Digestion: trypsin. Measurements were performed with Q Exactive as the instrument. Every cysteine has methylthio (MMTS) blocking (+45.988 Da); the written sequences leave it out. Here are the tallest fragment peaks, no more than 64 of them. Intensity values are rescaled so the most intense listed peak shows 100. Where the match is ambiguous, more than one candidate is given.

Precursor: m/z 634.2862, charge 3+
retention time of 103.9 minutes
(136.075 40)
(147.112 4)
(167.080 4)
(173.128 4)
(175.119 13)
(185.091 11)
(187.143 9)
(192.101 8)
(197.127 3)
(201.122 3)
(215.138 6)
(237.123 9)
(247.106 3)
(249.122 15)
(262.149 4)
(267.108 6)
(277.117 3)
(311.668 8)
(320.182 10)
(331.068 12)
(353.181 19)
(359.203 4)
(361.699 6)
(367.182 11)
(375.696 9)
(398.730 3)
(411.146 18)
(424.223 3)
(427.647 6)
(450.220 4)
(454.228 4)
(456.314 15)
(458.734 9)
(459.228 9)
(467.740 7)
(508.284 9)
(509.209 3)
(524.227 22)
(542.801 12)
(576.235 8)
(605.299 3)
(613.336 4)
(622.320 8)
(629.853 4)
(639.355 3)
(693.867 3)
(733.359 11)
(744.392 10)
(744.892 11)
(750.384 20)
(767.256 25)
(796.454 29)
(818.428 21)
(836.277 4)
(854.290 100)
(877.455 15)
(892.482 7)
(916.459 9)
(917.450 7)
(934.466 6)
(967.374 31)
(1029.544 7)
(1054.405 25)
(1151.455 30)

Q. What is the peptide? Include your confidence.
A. KLEHNQPSISY[+79.9663]ICSR
Probability: 0.99
Other candidates: none in contention

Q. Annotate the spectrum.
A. {"y6": 854.29, "imm(Y)": 136.08, "y7": 967.37, "y9": 1151.46, "y5": 767.26, "y8": 1054.41, "y4": 524.23, "b6": 750.38, "y3": 411.15, "y1": 175.12, "int SY[+79.9663]": 331.07, "b6-NH3 2+": 367.18, "int PS": 185.09, "b6-NH3": 733.36, "b8-H2O": 916.46, "b4": 508.28, "b6 2+": 375.70, "b8-H2O 2+": 458.73, "b8-NH3 2+": 459.23, "b5 2+": 311.67, "y9 2+": 576.24, "b5": 622.32, "b9-H2O": 1029.54, "b8 2+": 467.74, "b8-NH3": 917.45, "b8": 934.47, "int EH": 267.11, "y6 2+": 427.65, "int PS-H2O": 167.08, "y6-H2O": 836.28, "y2": 262.15, "int SI-CO": 173.13, "int SI": 201.12, "int EHNQ": 509.21, "b7 2+": 424.22, "b5-NH3": 605.30}

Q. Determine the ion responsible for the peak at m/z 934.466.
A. Peak m/z 934.466 -> b8: the first 8 residues (KLEHNQPS), charge 1+.

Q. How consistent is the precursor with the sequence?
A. Referenced to the computed m/z of 634.2864, the error is -0.3 ppm.

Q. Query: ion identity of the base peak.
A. m/z 854.290 = y6; the last 6 residues (SYICSR), charge 1+.